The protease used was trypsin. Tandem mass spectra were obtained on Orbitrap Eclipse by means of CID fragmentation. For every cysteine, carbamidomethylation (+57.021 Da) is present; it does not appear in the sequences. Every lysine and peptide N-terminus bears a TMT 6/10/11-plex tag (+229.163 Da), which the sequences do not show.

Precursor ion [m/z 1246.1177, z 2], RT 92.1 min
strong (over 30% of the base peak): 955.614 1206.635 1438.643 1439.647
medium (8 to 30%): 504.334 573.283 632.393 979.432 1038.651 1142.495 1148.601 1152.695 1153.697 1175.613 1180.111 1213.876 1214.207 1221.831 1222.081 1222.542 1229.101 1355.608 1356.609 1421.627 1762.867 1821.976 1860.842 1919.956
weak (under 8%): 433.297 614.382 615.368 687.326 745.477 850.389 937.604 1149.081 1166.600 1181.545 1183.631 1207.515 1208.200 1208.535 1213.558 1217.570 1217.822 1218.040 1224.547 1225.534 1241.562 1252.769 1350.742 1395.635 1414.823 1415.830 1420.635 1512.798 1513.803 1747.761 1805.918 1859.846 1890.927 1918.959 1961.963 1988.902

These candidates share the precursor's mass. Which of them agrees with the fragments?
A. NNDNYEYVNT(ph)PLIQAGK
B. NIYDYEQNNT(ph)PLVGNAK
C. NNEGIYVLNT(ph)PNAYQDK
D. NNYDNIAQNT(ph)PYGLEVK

The answer is A. Count of matched b and y ions: 15 for A, 0 for B, 0 for C and 1 for D.

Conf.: 99%
Fragment assignments:
y2 433.297
y3 504.334
b3 573.283
y4-H2O 614.382
y4-NH3 615.368
y4 632.393
b4 687.326
y5 745.477
b5 850.389
y7 955.614
b6 979.432
y8-H3PO4 1038.651
b7 1142.495
y9-H3PO4 1152.695
y9-H3PO4 isotope 1153.697
b8-NH3 1224.547
b8 1241.562
b9 1355.608
b9 isotope 1356.609
y11-H3PO4 1414.823
b10-H3PO4 1438.643
b10-H3PO4 isotope 1439.647
y11 1512.798
y11 isotope 1513.803
b13 1859.846
y14 1918.959